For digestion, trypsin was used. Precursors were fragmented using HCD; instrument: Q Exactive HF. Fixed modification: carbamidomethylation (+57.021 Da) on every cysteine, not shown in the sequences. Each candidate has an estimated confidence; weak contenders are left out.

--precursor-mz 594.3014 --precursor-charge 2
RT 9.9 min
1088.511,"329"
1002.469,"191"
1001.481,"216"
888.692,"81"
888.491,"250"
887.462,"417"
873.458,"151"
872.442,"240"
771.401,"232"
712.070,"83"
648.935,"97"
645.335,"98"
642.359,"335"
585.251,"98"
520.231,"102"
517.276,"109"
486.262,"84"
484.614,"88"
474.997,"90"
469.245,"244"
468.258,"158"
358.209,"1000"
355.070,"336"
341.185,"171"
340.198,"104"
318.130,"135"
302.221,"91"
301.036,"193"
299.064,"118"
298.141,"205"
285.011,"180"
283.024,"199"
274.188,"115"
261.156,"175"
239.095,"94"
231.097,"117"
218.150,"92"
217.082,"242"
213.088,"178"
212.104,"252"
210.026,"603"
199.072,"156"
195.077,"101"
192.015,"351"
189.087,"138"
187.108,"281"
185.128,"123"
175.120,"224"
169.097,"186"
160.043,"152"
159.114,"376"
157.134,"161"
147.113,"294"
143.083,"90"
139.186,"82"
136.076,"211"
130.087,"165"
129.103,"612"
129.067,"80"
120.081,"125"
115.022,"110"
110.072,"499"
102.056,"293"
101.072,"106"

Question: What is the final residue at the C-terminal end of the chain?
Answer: It is lysine (K).

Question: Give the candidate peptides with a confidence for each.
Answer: VSETEGVQPNK [99%]

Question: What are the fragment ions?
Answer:
147.11	y(1)+ +K
261.16	y(2)+ +N
358.21	y(3)+ +P
486.26	y(4)+ +Q
642.36	y(6)+ +GV
771.40	y(7)+ +E
872.44	y(8)+ +T
1001.48	y(9)+ +E
1088.51	y(10)+ +S
187.11	b(2)+ +VS
129.10	y(1)-H2O+
130.09	y(1)-NH3+
340.20	y(3)-H2O+
341.19	y(3)-NH3+
468.26	y(4)-H2O+
469.25	y(4)-NH3+
169.10	b(2)-H2O+
298.14	b(3)-H2O+
585.25	b(6)-H2O+
159.11	a(2)+
318.13	int(SET)
101.07	immonium Q
102.06	immonium E